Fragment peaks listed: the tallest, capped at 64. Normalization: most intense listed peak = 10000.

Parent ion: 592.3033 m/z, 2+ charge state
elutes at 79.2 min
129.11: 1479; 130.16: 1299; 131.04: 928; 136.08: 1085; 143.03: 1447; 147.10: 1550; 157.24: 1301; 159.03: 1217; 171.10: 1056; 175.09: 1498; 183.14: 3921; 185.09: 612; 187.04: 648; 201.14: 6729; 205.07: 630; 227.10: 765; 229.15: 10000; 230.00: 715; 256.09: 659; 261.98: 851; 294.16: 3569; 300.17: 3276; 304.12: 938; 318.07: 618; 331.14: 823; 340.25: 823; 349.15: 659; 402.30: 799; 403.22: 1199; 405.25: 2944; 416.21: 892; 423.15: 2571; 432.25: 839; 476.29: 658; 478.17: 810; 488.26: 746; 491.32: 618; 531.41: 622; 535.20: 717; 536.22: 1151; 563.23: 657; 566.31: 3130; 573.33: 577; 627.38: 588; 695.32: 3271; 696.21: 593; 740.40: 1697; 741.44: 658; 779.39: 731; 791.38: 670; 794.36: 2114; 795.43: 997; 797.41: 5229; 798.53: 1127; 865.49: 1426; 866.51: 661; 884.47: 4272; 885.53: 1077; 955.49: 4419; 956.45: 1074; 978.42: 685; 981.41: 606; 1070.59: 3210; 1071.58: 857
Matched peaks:
147.10: y1+ +K
294.16: y2+ +F
423.15: y3+ +E
536.22: y4+ +I
740.40: y6+ +FG
797.41: y7+ +G
884.47: y8+ +S
955.49: y9+ +A
478.17: y9++
1070.59: y10+ +D
229.15: b2+ +LD
300.17: b3+ +A
129.11: y1-H2O+
405.25: y3-H2O+
779.39: y7-H2O+
573.33: b6-H2O+
201.14: a2+
416.21: a5+
563.23: a6+
741.44: y6+ iso1
798.53: y7+ iso1
885.53: y8+ iso1
956.45: y9+ iso1
1071.58: y10+ iso1
Peptide call: LDASGFGIEFK
Certainty: 99%
Modifications: none | Formula: C55H82N12O17 | Calculated mass: 1182.5921 Da | Matched intensity: 58% | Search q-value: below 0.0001 | Taxon: Mycolicibacterium smegmatis | Observed mass: 1182.592 Da | Order not fixed by the main ion series: F6-G7

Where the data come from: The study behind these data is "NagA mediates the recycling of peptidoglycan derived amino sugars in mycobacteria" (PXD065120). The sample under study is from Mycolicibacterium smegmatis. The protein sample was treated with trypsin for digestion. Acquisition was done on Orbitrap Fusion. Expect fragment mass errors of up to 0.5 m/z.